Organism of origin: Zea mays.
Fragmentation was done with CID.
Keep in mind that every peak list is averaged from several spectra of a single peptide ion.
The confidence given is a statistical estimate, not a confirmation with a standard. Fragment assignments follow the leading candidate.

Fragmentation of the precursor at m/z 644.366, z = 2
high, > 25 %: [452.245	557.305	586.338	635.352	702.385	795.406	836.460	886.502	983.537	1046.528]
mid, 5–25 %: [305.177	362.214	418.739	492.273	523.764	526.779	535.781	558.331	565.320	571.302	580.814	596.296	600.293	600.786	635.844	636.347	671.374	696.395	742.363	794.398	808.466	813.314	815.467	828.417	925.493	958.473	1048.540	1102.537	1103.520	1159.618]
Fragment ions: 305.177 y3; 418.739 b7++; 452.245 y4; 492.273 b8++; 523.764 y9++; 526.779 b9-H2O++; 535.781 b9++; 558.331 a5; 565.320 y5; 571.302 b10++; 586.338 b5; 635.352 p-H2O++; 635.844 p-NH3++; 636.347 p-NH3++ 13C; 702.385 y6; 808.466 a7; 815.467 y7; 836.460 b7; 886.502 y8; 983.537 b8; 1046.528 y9; 1159.618 y10
Best hit: KLC(+57.02)ALHLFSAK
Assignment confidence: 0.99
Close rivals: none in contention
Modifications: carbamidomethylation on C3
Matched intensity: 66%
Cleavages seen: 10 of 10
Order taken from the database: none